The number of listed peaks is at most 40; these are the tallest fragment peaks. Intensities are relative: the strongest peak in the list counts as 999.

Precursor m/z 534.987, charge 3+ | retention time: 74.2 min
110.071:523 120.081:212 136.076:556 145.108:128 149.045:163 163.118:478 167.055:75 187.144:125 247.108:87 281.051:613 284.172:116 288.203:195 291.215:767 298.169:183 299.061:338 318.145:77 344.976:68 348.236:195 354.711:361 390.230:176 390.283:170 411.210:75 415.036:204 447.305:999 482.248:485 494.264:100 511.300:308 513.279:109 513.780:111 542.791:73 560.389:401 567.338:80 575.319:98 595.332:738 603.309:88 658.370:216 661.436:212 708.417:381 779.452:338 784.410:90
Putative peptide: (+144.10)-EHALLAYTLGVK(+144.10) - 0.99
Mods: an iTRAQ 4-plex tag on the N-terminus and an iTRAQ 4-plex tag on K12 | Chemical formula: C69[13C]6H123N17[15N]2O19 | Bond coverage: 10 of 11
Assignments: {"291.215": "y1", "390.283": "y2", "447.305": "y3", "560.389": "y4", "661.436": "y5", "411.210": "b2", "482.248": "b3", "595.332": "b4", "298.169": "b4++", "708.417": "b5", "354.711": "b5++", "779.452": "b6", "390.230": "b6++", "513.279": "b8-H2O++", "567.338": "a4", "110.071": "imm H", "136.076": "imm Y", "145.108": "whole tag", "513.780": "b8-H2O++ isotope"}

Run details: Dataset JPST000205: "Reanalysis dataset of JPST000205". The sample analysed here came from Homo sapiens. Experimental condition: strain: HCT116; material: cells; health: colorectal cancer; itraq mix: metastatic clone (116, 117) vs non-metastatic parent clone (114, 115). Digested with trypsin. Run on LTQ Orbitrap Velos.